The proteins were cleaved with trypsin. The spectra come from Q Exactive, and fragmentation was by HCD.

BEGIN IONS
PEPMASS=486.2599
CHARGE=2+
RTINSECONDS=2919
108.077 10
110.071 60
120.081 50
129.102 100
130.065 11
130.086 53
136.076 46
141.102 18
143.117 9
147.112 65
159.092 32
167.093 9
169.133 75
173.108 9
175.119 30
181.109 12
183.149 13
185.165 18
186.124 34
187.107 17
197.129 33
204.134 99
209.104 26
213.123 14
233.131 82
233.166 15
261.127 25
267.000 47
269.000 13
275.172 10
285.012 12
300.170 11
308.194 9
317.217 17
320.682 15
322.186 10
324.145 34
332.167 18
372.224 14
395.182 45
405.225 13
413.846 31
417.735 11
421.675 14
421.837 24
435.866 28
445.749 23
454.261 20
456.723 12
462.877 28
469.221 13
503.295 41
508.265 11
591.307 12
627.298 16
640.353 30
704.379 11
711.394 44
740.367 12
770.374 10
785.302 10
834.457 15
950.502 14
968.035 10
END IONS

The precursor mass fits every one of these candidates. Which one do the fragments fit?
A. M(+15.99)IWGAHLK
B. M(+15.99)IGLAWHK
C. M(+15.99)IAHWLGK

Answer: C
Matches (b and y ions) = 3 for A, 3 for B and 10 for C.

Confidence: near certain
Explained peaks: imm. H = 110.071, y1-H2O = 129.102, y1-NH3 = 130.086, y1 = 147.112, imm. W = 159.092, y2-H2O = 186.124, y2-NH3 = 187.107, b2-CH4SO = 197.129, y2 = 204.134, a2 = 233.131, b2 = 261.127, y3 = 317.217, y5++ = 320.682, int IAH = 322.186, b3 = 332.167, int AHW = 395.182, b4-CH4SO = 405.225, prec-CH4SO++ = 454.261, b4 = 469.221, y4 = 503.295, int IAHW = 508.265, y5 = 640.353, y6 = 711.394